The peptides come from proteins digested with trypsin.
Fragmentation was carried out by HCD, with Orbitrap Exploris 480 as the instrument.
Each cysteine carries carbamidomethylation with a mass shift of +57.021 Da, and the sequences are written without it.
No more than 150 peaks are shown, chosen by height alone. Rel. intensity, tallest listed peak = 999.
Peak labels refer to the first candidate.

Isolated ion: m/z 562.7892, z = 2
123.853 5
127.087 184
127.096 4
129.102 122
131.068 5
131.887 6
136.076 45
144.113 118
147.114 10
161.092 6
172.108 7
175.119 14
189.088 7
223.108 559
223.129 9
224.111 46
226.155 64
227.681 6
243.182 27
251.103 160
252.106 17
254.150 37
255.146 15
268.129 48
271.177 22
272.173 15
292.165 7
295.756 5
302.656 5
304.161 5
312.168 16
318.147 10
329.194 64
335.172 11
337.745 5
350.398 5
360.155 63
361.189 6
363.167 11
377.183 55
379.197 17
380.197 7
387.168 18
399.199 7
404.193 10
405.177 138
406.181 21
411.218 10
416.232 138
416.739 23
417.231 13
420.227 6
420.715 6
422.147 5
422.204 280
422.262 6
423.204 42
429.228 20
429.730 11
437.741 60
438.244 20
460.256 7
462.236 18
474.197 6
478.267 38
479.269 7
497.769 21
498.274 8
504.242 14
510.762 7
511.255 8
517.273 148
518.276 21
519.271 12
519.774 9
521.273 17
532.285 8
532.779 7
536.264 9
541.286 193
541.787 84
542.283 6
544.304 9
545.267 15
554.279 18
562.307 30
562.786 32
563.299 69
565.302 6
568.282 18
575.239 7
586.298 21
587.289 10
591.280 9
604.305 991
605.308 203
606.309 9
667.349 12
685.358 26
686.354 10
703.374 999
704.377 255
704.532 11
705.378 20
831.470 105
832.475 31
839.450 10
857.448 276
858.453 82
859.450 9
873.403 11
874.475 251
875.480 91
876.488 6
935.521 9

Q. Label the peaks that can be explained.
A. 175.119 [y1 +R], 272.173 [y2 +P], 329.194 [y3 +G], 517.273 [y5 +TS], 604.305 [y6 +S], 302.656 [y6^2], 703.374 [y7 +V], 874.475 [y8 +K(carb)], 437.741 [y8^2], 519.271 [y9^2 +Y], 251.103 [b2 +SY], 422.204 [b3 +K(carb)], 521.273 [b4 +V], 255.146 [y2-NH3], 312.168 [y3-NH3], 399.199 [y4-NH3], 586.298 [y6-H2O], 685.358 [y7-H2O], 857.448 [y8-NH3], 429.228 [y8-NH3^2], 510.762 [y9-NH3^2], 404.193 [b3-H2O], 405.177 [b3-NH3], 504.242 [b4-NH3], 591.280 [b5-NH3], 223.108 [a2], 554.279 [p-NH3^2], 562.786 [p^2], 161.092 [int(ST-CO)], 189.088 [int(ST)], 243.182 [int(K(carb)V-CO)], 271.177 [int(K(carb)V)], 335.172 [int(YK(carb))], 136.076 [immonium Y], 224.111 [a2 M+1], 252.106 [b2 M+1], 406.181 [b3-NH3 M+1], 423.204 [b3 M+1], 429.730 [y8-NH3^2 M+1], 438.244 [y8^2 M+1], 518.276 [y5 M+1], 519.774 [y9^2 M+1], 605.308 [y6 M+1], 606.309 [y6 M+2], 704.377 [y7 M+1], 705.378 [y7 M+2], 858.453 [y8-NH3 M+1], 859.450 [y8-NH3 M+2], 875.480 [y8 M+1], 876.488 [y8 M+2]

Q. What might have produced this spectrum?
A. SYK(carb)VSTSGPR (fairly confident, 90%)

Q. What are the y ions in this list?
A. y1, y2, y3, y5, y6, y7, y8 and y9.

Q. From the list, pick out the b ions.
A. b2, b3 and b4.

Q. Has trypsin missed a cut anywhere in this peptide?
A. None.